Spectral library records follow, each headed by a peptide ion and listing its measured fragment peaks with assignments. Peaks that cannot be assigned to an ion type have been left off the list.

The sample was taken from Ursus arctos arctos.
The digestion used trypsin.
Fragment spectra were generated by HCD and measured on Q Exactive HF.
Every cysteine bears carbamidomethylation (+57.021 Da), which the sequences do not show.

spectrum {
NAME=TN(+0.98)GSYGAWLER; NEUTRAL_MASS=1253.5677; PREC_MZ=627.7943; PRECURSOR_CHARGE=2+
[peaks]
136.076 2925 immonium Y; 145.061 725 internal GS; 175.120 2265 y1; 199.073 996 b2-H2O; 217.082 1118 b2
242.079 712 internal N(+0.98)GS-H2O; 260.089 717 internal N(+0.98)GS; 287.135 1232 y2-NH3; 304.164 771 y2; 343.124 661 b4-H2O
400.220 1481 y3-NH3; 603.327 2768 y4; 674.364 2130 y5; 731.386 9999 y6; 894.450 4875 y7
981.485 2849 y8; 1038.505 2690 y9; 1153.531 1427 y10
}
Match probability: 0.99

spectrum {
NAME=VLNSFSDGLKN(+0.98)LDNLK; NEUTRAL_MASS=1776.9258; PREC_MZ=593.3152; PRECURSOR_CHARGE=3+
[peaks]
129.102 3586 y1-H2O; 130.086 1505 y1-NH3; 147.113 2600 y1; 174.088 976 internal NS-CO; 185.165 9999 a2
202.082 1466 internal NS; 207.113 1418 internal SF-CO; 213.160 2729 b2; 228.134 921 internal LN; 235.107 742 internal SF
260.197 963 y2; 331.139 710 internal NSF-H2O; 349.151 1061 internal NSF; 374.240 1711 y3; 489.267 878 y4
508.295 893 y9(2+); 602.351 1610 y5; 609.323 1731 y11(2+); 682.856 1788 y12(2+); 699.370 676 y6-H2O
717.376 2998 y6; 726.373 2445 y13(2+); 774.389 842 y14-H2O(2+); 774.882 1603 y14-NH3(2+); 783.395 3816 y14(2+)
839.938 1116 y15(2+); 845.475 1918 y7; 1015.579 2207 y9; 1130.607 1196 y10; 1217.641 2627 y11
1364.710 672 y12
}
Match probability: 0.99

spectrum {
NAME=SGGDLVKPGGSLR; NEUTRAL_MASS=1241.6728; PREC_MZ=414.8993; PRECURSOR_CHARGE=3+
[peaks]
86.097 3779 immonium L/I; 117.067 2082 a2; 145.061 2585 b2; 175.120 2008 y1; 183.113 547 internal SL-H2O
201.125 698 internal SL; 202.083 573 b3; 228.171 630 internal VK; 229.118 521 internal DL; 230.078 822 internal GGD
286.140 1457 internal GDL; 293.670 1208 y6(2+); 315.167 879 internal GGSL; 317.110 588 b4; 343.163 785 internal GGDL
357.718 1339 y7(2+); 489.280 1218 y5; 549.820 437 y11(2+); 569.312 431 y6-NH3; 578.332 611 y12(2+)
586.333 9999 y6; 714.429 2219 y7; 813.499 887 y8
}
Match probability: 0.99

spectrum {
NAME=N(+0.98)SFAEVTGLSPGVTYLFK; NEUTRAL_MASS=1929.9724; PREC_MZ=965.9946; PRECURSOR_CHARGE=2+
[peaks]
147.113 991 y1; 191.118 764 internal FA-CO; 201.087 1471 internal AE; 201.123 752 internal VT; 219.113 1743 internal FA
254.150 895 internal PGV; 294.181 1902 y2; 300.155 788 internal AEV; 332.124 2793 b3-H2O; 348.156 2256 internal FAE
350.134 1798 b3; 355.198 1069 internal GLSP; 393.176 969 a4; 403.157 1394 b4-H2O; 407.265 1351 y3
421.170 2146 b4; 447.224 840 internal FAEV; 518.263 931 internal PGVTY; 522.217 1149 a5; 532.202 2156 b5-H2O
550.214 3654 b5; 570.330 1926 y4; 649.280 1783 b6; 671.376 3169 y5; 789.339 951 b8-H2O
807.347 766 b8; 924.519 9999 y8; 1011.551 7172 y9; 1124.636 1575 y10; 1181.656 5527 y11
1282.705 7519 y12; 1381.773 2400 y13; 1510.812 1183 y14
}
Match probability: 0.98

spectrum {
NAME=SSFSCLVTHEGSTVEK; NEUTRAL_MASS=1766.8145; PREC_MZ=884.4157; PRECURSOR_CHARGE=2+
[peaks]
129.102 2192 y1-H2O; 130.086 1935 y1-NH3; 147.113 2778 y1; 175.071 1075 b2; 235.108 993 internal SF
248.070 1032 internal SC; 258.145 3679 y2-H2O; 276.156 3159 y2; 304.129 3493 b3-H2O; 322.139 1372 b3
361.154 1216 internal SCL; 375.225 1214 y3; 391.160 1210 b4-H2O; 409.172 1389 b4; 476.270 1044 y4
551.190 1008 b5-H2O; 563.300 863 y5; 620.326 3552 y6; 664.277 1074 b6-H2O; 680.332 1118 y12(2+)
682.287 1177 b6; 723.849 1872 y13(2+); 749.368 3230 y7; 797.383 1360 y14(2+); 875.412 945 precursor-H2O(2+)
875.911 1249 precursor-H2O(2+) M+1; 886.427 5034 y8; 969.463 1014 y9-H2O; 987.475 9999 y9; 1086.543 5737 y10
1148.505 1360 b10; 1199.628 3003 y11; 1359.656 1924 y12; 1375.598 1084 b13-H2O; 1446.691 1953 y13
}
Match probability: 0.99